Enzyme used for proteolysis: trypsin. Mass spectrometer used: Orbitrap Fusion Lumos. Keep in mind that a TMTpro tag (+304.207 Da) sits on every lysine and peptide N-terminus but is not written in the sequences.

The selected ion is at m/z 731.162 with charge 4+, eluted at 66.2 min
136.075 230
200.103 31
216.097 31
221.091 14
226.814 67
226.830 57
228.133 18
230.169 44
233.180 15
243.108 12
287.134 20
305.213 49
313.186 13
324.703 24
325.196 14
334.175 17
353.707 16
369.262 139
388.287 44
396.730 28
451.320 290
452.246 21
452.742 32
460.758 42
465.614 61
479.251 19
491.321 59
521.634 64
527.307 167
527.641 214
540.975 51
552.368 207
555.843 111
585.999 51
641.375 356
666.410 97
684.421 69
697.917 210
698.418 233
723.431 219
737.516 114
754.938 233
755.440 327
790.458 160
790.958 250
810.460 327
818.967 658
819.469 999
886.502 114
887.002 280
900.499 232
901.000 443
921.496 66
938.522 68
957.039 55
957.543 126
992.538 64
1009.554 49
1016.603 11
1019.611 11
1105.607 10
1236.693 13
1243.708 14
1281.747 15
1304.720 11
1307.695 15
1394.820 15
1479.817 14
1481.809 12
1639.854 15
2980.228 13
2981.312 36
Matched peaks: 451.320 (y1 +K), 552.368 (y2 +T), 666.410 (y3 +N), 723.431 (y4 +G), 810.460 (y5 +S), 938.522 (y6 +Q), 1009.554 (y7 +A), 737.516 (b1 +K), 369.262 (b1++), 491.321 (b3++ +PF), 555.843 (b4++ +E), 1281.747 (b6 +GN), 641.375 (b6++), 1394.820 (b7 +L), 697.917 (b7++), 754.938 (b8++ +N), 790.458 (b9++ +A), 818.967 (b10++ +G), 900.499 (b11++ +Y), 957.039 (b12++ +L), 324.703 (y3-H2O++), 325.196 (y3-NH3++), 353.707 (y4-NH3++), 396.730 (y5-H2O++), 921.496 (y6-NH3), 460.758 (y6-H2O++), 992.538 (y7-NH3), 1105.607 (y8-NH3), 200.103 (internal AQ), 216.097 (internal QS), 221.091 (internal GY), 228.133 (internal NL), 243.108 (internal NAG), 287.134 (internal AQS), 313.186 (internal LAQ), 334.175 (internal GYL), 136.075 (Y immonium), 305.213 (intact tag), 698.418 (b7++ isotope), 755.440 (b8++ isotope), 790.958 (b9++ isotope), 819.469 (b10++ isotope), 901.000 (b11++ isotope)
Top candidate: KPFEGNLNAGYLAQSGNTK
Estimated confidence: almost certain
Alternatives: n/a
PTMs: only the fixed ones | Formula: C112[13C]21H212N28[15N]6O38 | Intensity explained: 80% | Cleavages seen: 16 of 18 | Observed mass: 2920.619 Da | Order taken from the database: P2-F3, G5-N6